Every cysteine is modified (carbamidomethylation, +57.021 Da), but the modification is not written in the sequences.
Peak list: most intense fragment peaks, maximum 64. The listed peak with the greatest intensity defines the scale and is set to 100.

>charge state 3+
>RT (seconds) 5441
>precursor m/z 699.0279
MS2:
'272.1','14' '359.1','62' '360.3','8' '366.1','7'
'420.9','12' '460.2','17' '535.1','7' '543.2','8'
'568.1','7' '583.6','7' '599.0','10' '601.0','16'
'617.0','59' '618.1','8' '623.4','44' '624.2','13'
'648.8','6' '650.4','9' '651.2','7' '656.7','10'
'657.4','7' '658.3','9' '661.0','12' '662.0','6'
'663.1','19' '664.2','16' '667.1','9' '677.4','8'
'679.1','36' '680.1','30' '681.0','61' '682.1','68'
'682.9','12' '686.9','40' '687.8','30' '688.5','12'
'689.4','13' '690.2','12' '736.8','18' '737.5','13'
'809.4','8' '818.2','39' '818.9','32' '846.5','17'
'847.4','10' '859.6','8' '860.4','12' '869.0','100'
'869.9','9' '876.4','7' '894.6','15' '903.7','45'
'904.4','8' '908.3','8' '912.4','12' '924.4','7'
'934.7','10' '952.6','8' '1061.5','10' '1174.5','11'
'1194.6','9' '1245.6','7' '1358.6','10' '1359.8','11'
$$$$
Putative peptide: LNTDVLEEFLALNYTSPR
Estimated confidence: secure, 99%
Alternative assignments: -
Calculated mass: 2094.0633 Da; Cleavages seen: 10 of 17; Neutral mass: 2094.062 Da; Stretches of unproven order: L1-N2, T3-V5, L6-F9, P17-R18
Peak assignments: 272.1 -> y2, 359.1 -> y3, 460.2 -> y4, 934.7 -> y16++, 543.2 -> b5, 1061.5 -> b9, 1174.5 -> b10, 1245.6 -> b11, 1358.6 -> b12, 736.8 -> b13++, 818.2 -> b14++, 869.0 -> b15++, 912.4 -> b16++, 904.4 -> y8-NH3, 809.4 -> b14-H2O++, 903.7 -> b16-H2O++, 623.4 -> b11++ or y5, 360.3 -> y3 isotope

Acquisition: Peptides were generated by digestion with trypsin. Fragmentation: CID. Fragment masses are of low resolution, good to about 0.5 m/z.